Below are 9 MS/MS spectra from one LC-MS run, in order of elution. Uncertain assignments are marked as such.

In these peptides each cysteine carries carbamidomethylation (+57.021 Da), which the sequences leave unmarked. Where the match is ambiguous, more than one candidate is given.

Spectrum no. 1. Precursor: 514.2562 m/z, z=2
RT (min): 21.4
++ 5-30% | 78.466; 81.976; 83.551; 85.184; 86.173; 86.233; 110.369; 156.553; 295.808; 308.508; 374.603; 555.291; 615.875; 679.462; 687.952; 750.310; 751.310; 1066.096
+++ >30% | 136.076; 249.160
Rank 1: EITEPGPER (toss-up, 60%)
Annotation:
y5	555.291

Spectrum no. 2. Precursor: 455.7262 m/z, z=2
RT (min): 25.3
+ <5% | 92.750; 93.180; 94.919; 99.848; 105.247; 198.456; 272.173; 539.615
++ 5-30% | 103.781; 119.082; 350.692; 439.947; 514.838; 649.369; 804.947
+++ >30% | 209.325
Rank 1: TCTYIPR (toss-up, 50%)
Annotation:
y2	272.173
y5	649.369

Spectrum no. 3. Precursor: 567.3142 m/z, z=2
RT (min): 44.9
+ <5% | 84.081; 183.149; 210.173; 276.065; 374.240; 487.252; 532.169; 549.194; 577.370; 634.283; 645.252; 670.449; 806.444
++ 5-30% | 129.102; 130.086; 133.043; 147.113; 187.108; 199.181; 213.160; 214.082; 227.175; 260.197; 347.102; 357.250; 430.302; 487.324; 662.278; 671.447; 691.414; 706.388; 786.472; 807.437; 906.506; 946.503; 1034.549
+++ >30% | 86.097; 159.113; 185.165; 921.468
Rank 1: not identified

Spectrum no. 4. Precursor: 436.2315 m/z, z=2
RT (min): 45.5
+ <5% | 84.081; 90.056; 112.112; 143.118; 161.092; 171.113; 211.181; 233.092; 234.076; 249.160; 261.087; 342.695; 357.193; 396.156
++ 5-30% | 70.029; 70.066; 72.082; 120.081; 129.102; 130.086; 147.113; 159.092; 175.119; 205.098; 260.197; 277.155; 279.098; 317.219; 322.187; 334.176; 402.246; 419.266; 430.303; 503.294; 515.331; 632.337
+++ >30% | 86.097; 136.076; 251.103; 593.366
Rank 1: no reliable match

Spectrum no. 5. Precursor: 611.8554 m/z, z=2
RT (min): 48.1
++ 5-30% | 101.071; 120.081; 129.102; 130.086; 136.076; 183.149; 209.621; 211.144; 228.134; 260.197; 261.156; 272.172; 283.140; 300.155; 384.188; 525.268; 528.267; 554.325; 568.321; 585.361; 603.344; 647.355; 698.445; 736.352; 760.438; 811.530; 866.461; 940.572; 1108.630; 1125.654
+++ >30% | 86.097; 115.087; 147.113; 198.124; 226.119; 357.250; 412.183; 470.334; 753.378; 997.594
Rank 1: no confident match

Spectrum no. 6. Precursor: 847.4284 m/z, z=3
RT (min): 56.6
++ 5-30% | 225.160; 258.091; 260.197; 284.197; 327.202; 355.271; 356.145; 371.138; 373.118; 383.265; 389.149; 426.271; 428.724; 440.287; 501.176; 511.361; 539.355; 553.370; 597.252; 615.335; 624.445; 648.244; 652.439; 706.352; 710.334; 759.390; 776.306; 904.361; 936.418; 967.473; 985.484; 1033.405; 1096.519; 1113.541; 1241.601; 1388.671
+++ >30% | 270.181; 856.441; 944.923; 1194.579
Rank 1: unassigned

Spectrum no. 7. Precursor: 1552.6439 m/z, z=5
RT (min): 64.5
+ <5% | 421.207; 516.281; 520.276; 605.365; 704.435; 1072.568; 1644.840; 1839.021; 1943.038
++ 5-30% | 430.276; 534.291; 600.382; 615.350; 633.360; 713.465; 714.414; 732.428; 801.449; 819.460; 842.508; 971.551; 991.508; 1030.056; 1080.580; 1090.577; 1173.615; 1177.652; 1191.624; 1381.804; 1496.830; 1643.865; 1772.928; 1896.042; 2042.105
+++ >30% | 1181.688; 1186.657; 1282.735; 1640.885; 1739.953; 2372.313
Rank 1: no peptide assigned

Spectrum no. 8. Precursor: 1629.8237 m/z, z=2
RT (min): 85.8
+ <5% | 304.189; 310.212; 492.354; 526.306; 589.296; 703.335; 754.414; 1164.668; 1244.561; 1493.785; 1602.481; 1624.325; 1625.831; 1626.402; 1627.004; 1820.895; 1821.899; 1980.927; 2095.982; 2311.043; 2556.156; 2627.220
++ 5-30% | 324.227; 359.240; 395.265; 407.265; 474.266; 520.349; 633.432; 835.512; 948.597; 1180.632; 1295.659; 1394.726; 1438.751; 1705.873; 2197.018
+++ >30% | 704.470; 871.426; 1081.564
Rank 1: unassigned

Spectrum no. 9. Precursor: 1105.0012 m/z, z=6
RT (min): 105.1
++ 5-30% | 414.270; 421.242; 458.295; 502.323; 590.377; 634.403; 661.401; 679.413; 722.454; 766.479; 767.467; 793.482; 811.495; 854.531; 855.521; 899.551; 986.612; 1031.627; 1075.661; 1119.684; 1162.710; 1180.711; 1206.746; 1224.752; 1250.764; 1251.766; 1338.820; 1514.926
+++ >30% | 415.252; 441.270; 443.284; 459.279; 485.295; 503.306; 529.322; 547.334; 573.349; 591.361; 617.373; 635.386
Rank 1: unassigned

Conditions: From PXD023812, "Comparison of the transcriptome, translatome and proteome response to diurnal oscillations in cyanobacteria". organism=Synechocystis sp. PCC 6803 substr. GT-I. Sample details: strain: PCC 6803 substrain GT-I; material: cells; medium: BG-11; setting: turbidostat photobioreactor, artificial day-night light regime, 7% CO2. Digestion enzyme: trypsin. MS/MS on Q Exactive HF, fragmentation by HCD.